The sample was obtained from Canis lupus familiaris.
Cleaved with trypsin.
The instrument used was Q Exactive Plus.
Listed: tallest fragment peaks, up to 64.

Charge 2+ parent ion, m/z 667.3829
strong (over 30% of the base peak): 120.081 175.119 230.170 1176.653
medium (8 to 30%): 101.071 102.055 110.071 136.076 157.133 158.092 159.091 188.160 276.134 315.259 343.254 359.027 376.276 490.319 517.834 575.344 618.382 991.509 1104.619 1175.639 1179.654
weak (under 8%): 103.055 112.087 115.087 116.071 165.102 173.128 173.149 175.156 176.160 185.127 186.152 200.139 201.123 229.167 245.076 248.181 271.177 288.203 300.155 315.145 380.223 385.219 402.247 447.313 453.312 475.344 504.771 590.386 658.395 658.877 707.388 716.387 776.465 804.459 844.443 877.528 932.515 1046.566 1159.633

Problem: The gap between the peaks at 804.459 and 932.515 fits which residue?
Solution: Peak-to-peak difference 128.056; matches glutamine (Q), residue mass 128.059.

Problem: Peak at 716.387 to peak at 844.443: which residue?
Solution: The distance between the peaks is 128.056, which fits the residue mass of glutamine (Q), 128.059.

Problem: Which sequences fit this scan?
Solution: (+229.16)-IFQWQNLR - 99%

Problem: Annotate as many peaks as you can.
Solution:
m/z 101.071: immonium Q
m/z 112.087: immonium R-NH3
m/z 120.081: immonium F
m/z 158.092: y(1)-NH3
m/z 159.091: immonium W
m/z 175.119: y(1)
m/z 230.170: whole tag
m/z 271.177: y(2)-NH3
m/z 288.203: y(2)
m/z 315.259: a(1)
m/z 343.254: b(1)
m/z 385.219: y(3)-NH3
m/z 402.247: y(3)
m/z 490.319: b(2)
m/z 590.386: a(3)
m/z 618.382: b(3)
m/z 658.877: parent-NH3++
m/z 716.387: y(5)
m/z 776.465: a(4)
m/z 804.459: b(4)
m/z 844.443: y(6)
m/z 932.515: b(5)
m/z 991.509: y(7)
m/z 1046.566: b(6)
m/z 1159.633: b(7)

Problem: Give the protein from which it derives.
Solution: Pregnancy zone protein-like (LOC611458, A0A8P0NTM6), residues 171 to 178; number of other genes with the same peptide: 9.

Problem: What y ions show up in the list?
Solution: y1, y2, y3, y5, y6 and y7.